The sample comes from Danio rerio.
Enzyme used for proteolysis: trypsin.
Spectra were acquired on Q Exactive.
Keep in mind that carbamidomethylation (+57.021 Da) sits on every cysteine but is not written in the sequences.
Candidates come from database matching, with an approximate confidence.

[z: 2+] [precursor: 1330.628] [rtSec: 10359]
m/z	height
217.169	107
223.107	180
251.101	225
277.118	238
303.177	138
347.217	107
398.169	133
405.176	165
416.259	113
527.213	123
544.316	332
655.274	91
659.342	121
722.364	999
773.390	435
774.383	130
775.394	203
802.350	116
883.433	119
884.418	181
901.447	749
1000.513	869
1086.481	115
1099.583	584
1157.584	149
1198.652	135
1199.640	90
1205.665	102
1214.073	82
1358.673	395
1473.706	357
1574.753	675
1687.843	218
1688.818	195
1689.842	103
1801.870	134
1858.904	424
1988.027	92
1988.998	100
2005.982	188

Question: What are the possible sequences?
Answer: SYFEQFGNLTDCVVVQNDQLQR
Confidence: 99%

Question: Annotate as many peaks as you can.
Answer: y2+ = 303.177; y3+ = 416.259; y4+ = 544.316; y5+ = 659.342; y6+ = 773.390; y7+ = 901.447; y8+ = 1000.513; y9+ = 1099.583; y10+ = 1198.652; y11+ = 1358.673; y12+ = 1473.706; y13+ = 1574.753; y14+ = 1687.843; y15+ = 1801.870; y16+ = 1858.904; y17+ = 2005.982; b2+ = 251.101; b3+ = 398.169; b4+ = 527.213; b5+ = 655.274; b6+ = 802.350; b9+ = 1086.481; y7-H2O+ = 883.433; y7-NH3+ = 884.418; a2+ = 223.107; internal FE = 277.118; internal FEQ = 405.176

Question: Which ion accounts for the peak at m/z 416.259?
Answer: The peak at m/z 416.259 belongs to y3+, i.e. the last 3 residues (LQR), charge 1+.

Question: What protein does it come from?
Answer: Heterogeneous nuclear ribonucleoprotein A0b isoform X1 (hnrnpa0b, A0AC58H5Q9), residues 26 to 47.

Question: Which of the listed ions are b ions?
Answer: b2, b3, b4, b5, b6 and b9.